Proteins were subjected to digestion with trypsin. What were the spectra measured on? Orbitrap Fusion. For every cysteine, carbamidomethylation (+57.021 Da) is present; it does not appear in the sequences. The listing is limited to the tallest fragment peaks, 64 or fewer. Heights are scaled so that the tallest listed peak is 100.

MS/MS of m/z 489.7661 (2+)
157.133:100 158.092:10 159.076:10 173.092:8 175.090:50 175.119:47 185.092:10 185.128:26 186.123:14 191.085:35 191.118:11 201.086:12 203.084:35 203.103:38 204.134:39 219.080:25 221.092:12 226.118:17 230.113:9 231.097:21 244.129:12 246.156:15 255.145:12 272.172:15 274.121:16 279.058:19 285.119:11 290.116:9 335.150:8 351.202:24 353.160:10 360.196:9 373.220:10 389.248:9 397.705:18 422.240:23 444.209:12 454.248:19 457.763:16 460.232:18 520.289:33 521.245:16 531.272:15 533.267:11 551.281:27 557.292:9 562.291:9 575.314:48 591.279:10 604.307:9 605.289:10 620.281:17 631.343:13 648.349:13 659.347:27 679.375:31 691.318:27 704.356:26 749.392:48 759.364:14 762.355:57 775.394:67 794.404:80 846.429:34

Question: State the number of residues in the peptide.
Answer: 9 residues long.

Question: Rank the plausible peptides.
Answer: ALDKEAFGK
Confidence in the match: confident
Not ruled out: n/a

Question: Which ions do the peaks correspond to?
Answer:
157.133 a2
185.128 b2
186.123 y2-H2O
204.134 y2
351.202 y3
397.705 y7²⁺
422.240 y4
444.209 internal DKEA
454.248 y8²⁺
533.267 y5-H2O
551.281 y5
557.292 b5
679.375 y6
775.394 b7
794.404 y7
Likely interfering peptide: TETQFTPR (2+), giving y1 175.119, b2 231.097, y2 272.172, y3 373.220, y4 520.289, y5 648.349, y6 749.392